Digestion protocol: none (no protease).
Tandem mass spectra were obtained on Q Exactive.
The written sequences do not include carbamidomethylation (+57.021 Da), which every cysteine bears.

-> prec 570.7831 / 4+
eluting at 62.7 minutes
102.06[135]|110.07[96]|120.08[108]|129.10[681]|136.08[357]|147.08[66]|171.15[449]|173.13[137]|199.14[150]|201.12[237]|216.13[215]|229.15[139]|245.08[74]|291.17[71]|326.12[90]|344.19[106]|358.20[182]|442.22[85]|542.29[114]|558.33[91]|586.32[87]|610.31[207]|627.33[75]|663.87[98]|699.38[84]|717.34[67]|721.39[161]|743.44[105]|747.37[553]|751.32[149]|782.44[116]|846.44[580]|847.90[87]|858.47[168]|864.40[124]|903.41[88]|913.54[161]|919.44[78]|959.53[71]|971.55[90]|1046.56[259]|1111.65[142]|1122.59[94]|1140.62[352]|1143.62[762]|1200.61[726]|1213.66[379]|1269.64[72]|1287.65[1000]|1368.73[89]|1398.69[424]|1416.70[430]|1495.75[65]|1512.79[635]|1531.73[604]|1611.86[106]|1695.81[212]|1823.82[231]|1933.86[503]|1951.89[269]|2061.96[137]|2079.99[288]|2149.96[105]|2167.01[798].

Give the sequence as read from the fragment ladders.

Given a precursor m/z of 570.7831 and a charge of 4+, the neutral mass equals 2279.103 Da.

Starting from water plus a proton (19.018), the y series reads from the C-terminus:
y2 326.12: +307.10 = a gap consistent with C(+57.02) + F
y4 610.31: +284.19 = a gap consistent with K + R
y5 747.37: +137.06 = H
y6 846.44: +99.07 = V
y7 959.53: +113.09 = L/I
y8 1046.56: +87.03 = S
y? 1287.65: +241.09 = a stretch that the mass alone does not identify
y? 1416.70: +129.05 = E
y? 1531.73: +115.03 = D
y? 1823.82: +292.09 = a gap consistent with E + Y
y? 1951.89: +128.07 = Q
y? 2079.99: +128.10 = K
y? 2167.01: +87.02 = S
Taking the last y ion from MH+ leaves 113.10 = L/I

Here is the b series, read from the N-terminus and starting from a proton (1.007):
b2 201.12: +200.11 = a gap consistent with L/I + S, or T + V
b? 586.32: +385.20 = a stretch that the mass alone does not identify
b? 864.40: +278.08 = a gap consistent with D + Y, or M + M(+15.99)

From b 586.32, y 1823.82 and the neutral mass: 129.02 = E
From b 586.32, y 1531.73 and the neutral mass: 163.07 = Y

These singly charged ions give only part of the sequence: LSKQEYDE{241.09}SLVH{284.19}{307.10}. Any L could be I.

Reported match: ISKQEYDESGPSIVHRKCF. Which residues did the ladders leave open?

SGP weighs 241.106, for the gap of 241.09.
RK weighs 284.196, for the gap of 284.19.
C[+57.0215]F weighs 307.099, for the gap of 307.10.
The whole peptide comes to 2279.100 Da, against 2279.103 measured.

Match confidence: confident
Annotated peaks: y2 = 326.12; y4 = 610.31; y5 = 747.37; y6 = 846.44; y7 = 959.53; y8 = 1046.56; y11 = 1287.65; y12 = 1416.70; y13 = 1531.73; y14^2+ = 847.90; y15 = 1823.82; y16 = 1951.89; y17 = 2079.99; y18 = 2167.01; b2 = 201.12; b5 = 586.32; b7 = 864.40; y11-H2O = 1269.64; y12-H2O = 1398.69; y15-H2O^2+ = 903.41; y16-H2O = 1933.86; y17-H2O = 2061.96; a2 = 173.13; a5 = 558.33; internal SK = 216.13; internal DE = 245.08; internal SKQ = 344.19; immonium E = 102.06; immonium H = 110.07; immonium F = 120.08; immonium Y = 136.08